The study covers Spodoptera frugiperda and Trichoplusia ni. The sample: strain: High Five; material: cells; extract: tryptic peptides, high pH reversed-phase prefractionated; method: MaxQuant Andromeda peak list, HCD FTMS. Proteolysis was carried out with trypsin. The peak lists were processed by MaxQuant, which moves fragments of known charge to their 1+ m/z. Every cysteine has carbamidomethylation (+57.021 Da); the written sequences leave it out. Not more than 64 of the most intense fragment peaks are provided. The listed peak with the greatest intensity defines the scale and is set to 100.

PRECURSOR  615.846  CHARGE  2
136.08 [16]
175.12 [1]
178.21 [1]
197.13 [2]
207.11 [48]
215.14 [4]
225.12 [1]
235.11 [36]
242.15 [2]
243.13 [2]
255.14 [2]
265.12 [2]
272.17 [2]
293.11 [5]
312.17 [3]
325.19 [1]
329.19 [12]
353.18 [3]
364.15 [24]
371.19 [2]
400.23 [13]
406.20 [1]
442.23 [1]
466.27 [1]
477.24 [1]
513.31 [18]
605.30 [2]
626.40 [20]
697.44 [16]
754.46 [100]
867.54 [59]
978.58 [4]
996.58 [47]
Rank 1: AYELGALLAGPR [99%]
Modifications: none | Elemental formula: C56H91N15O16 | Matched intensity: 97% | Backbone bonds with an ion: 10 of 11 | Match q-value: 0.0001 | Organism: Trichoplusia ni | Order taken from the database: A1-Y2
Ions assigned:
y1 175.12
y2 272.17
y3 329.19
y4 400.23
y5 513.31
y6 626.40
y7 697.44
y8 754.46
y9 867.54
y10 996.58
b2 235.11
b3 364.15
b6 605.30
y2-NH3 255.14
y3-NH3 312.17
y10-H2O 978.58
a2 207.11
int(EL-CO) 215.14
int(EL-H2O) 225.12
int(LGA) 242.15
int(EL) 243.13
int(YE-CO) 265.12
int(YE) 293.11
int(ELGA) 371.19
int(YEL) 406.20
Y immonium 136.08